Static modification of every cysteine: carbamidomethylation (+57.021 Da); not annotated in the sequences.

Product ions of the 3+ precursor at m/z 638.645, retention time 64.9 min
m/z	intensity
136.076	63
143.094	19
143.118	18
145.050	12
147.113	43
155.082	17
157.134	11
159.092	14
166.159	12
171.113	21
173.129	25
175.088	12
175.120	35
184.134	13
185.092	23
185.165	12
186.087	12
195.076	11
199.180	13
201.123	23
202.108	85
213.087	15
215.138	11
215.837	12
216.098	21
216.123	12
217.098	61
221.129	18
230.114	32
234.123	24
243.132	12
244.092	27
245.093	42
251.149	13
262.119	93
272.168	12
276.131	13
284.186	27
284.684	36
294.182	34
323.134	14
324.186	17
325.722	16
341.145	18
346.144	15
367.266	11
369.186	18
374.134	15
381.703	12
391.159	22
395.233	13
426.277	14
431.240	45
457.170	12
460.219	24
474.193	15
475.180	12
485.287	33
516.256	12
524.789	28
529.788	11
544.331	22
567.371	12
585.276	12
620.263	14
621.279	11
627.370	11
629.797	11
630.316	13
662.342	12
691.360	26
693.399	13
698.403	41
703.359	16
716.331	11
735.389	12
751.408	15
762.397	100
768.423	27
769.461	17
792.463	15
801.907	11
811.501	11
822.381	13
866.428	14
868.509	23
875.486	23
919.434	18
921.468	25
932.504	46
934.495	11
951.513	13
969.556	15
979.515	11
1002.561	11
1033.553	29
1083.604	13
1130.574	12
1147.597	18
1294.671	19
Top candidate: FNETQFNTGIAM(+15.99)IHFK (99%)
Modifications: oxidation on M12
Formula: C87H128N22O25S
Theoretical neutral mass: 1912.9142 Da
Matched intensity: 36%
Bond coverage: 13 of 15
Measured neutral mass: 1912.913 Da
Fragment annotation: y1+ (147.113) | y2+ (294.182) | y3+ (431.240) | y3++ (216.123) | y4+ (544.331) | y5+ (691.360) | y6+ (762.397) | y6++ (381.703) | y7+ (875.486) | y8+ (932.504) | y9+ (1033.553) | y10+ (1147.597) | y11+ (1294.671) | b2+ (262.119) | b3+ (391.159) | b5+ (620.263) | y6-CH4SO+ (698.403) | y8-CH4SO+ (868.509) | y9-CH4SO+ (969.556) | y10-CH4SO+ (1083.604) | y10-NH3+ (1130.574) | y12-NH3++ (703.359) | b2-NH3+ (245.093) | b3-NH3+ (374.134) | b4-NH3+ (475.180) | a2+ (234.123)

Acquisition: Material from Ectocarpus siliculosus was analysed. Experimental condition: strain: Ec32; material: histones from isolated nuclei; extract: acid-extracted histones, SDS-PAGE gel band, protease digest. Protein cleavage by trypsin. The peptide ions were fragmented by HCD; the mass spectrometer was Q Exactive HF-X.